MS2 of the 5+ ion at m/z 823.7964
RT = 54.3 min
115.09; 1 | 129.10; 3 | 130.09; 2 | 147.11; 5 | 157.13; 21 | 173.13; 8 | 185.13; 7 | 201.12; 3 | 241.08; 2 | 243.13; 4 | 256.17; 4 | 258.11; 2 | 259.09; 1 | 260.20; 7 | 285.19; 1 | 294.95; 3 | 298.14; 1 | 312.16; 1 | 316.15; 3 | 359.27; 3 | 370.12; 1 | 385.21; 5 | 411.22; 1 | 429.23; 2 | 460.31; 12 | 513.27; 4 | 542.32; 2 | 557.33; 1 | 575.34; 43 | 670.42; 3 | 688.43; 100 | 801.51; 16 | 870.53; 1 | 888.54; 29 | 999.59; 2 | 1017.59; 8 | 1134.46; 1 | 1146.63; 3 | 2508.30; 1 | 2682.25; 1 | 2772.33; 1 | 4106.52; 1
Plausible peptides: {"AMEANSEGSLTRPKKAIPPGC(+57.02)GDEVEEEDESILDTVIK": "weak, 60%"}
Neutral mass: 4113.946 Da
Ions assigned: 129.10 y1-H2O, 130.09 y1-NH3, 147.11 y1, 157.13 AI-CO internal, 173.13 SL-CO internal, 185.13 AI internal, 201.12 SL internal, 241.08 EE-H2O internal, 259.09 EE internal, 260.20 y2, 298.14 DTV-H2O internal, 316.15 DTV internal, 359.27 y3, 429.23 SILD internal, 460.31 y4, 557.33 y5-H2O, 575.34 y5, 670.42 y6-H2O, 688.43 y6, 801.51 y7, 870.53 y8-H2O, 888.54 y8, 1017.59 y9

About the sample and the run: Biological source: Homo sapiens. Fragmented by HCD.